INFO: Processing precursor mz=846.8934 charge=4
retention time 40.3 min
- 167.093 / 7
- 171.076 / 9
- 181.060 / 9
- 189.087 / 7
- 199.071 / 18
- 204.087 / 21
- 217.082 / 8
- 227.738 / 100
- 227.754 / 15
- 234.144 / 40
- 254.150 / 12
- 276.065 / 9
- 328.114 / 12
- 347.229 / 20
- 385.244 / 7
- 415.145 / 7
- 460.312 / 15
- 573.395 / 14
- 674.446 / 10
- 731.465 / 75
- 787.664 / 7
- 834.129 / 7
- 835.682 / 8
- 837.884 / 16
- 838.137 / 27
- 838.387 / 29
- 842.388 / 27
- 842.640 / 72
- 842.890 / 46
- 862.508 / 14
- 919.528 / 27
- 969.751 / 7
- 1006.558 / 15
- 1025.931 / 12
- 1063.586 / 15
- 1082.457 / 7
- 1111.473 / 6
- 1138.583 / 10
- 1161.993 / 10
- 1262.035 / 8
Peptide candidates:
1. ESESC(+57.02)DC(+57.02)LQGFQLTH(+57.02)SLGGGTGSGMGTLLISK - very weak
Peak identities: [(189.09, "a2"), (199.07, "b2-H2O"), (217.08, "b2"), (234.14, "y2"), (276.07, "internal C(+57.02)D"), (328.11, "b3-H2O"), (347.23, "y3"), (385.24, "internal GTLL"), (415.15, "b4-H2O"), (460.31, "y4"), (573.40, "y5"), (674.45, "y6"), (731.47, "y7"), (842.39, "precursor-H2O++++"), (842.64, "precursor-NH3++++"), (842.89, "precursor-NH3++++ isotope"), (862.51, "y8"), (919.53, "y9"), (1006.56, "y10"), (1063.59, "y11"), (1082.46, "b19++"), (1138.58, "y23++"), (1262.04, "b24++")]

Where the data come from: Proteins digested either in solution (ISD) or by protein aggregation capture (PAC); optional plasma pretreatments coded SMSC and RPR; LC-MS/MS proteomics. The digestion used trypsin. Peptides were fragmented with HCD.